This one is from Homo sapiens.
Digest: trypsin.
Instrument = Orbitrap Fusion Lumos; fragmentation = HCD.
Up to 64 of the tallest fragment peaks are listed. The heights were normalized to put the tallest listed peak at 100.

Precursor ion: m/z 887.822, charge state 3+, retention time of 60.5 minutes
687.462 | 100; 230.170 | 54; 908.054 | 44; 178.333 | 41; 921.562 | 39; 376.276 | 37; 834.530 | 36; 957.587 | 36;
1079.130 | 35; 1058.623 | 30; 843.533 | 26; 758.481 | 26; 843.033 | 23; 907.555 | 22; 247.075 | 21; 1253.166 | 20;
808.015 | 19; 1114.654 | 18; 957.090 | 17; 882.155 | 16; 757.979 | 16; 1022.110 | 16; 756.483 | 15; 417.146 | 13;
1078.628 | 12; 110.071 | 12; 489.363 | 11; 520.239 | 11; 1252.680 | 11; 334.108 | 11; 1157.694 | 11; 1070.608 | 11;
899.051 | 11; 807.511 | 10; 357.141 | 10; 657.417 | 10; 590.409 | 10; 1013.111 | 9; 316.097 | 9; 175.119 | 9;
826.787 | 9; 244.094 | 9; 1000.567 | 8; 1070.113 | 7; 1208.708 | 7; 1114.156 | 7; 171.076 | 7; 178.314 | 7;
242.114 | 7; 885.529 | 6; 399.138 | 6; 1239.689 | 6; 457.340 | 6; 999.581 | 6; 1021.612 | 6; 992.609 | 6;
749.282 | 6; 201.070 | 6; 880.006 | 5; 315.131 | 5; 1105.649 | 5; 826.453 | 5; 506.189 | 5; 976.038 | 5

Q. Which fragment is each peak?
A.
| m/z | ion |
|---|---|
| 110.071 | imm. H |
| 230.170 | intact tag |
| 244.094 | int NE |
| 247.075 | b2 |
| 315.131 | int ANE |
| 316.097 | b3-H2O |
| 334.108 | b3 |
| 376.276 | y1 |
| 417.146 | b4-H2O |
| 489.363 | y2 |
| 506.189 | b5 |
| 590.409 | y3 |
| 657.417 | int EAVK(+229.16) |
| 687.462 | y4 |
| 749.282 | b7 |
| 757.979 | y9²⁺ |
| 758.481 | y9²⁺+i |
| 807.511 | y10²⁺ |
| 808.015 | y10²⁺+i |
| 834.530 | y5 |
| 843.033 | y11²⁺ |
| 843.533 | y11²⁺+i |
| 882.155 | p-NH3³⁺ |
| 899.051 | y12-NH3²⁺ |
| 907.555 | y12²⁺ |
| 908.054 | y12²⁺+i |
| 921.562 | y6 |
| 957.090 | y13²⁺ |
| 957.587 | y13²⁺+i |
| 1021.612 | y14²⁺ |
| 1058.623 | y7 |
| 1070.113 | y15-NH3²⁺ |
| 1070.608 | y15-NH3²⁺+i |
| 1078.628 | y15²⁺ |
| 1105.649 | y16-NH3²⁺ |
| 1114.156 | y16²⁺ |
| 1114.654 | y16²⁺+i |
| 1157.694 | y8 |

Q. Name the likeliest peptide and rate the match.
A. MDSTANEVEAVK(+229.16)VHSFPTLK(+229.16), probability 90%

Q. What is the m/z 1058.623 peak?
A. m/z 1058.623, ion y7, the last 7 residues (HSFPTLK), charge 1+.

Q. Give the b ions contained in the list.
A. b2, b3, b5 and b7.

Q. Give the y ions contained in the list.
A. y1, y2, y3, y4, y5, y6, y7, y8, y9, y10, y11, y12, y13, y14, y15 and y16.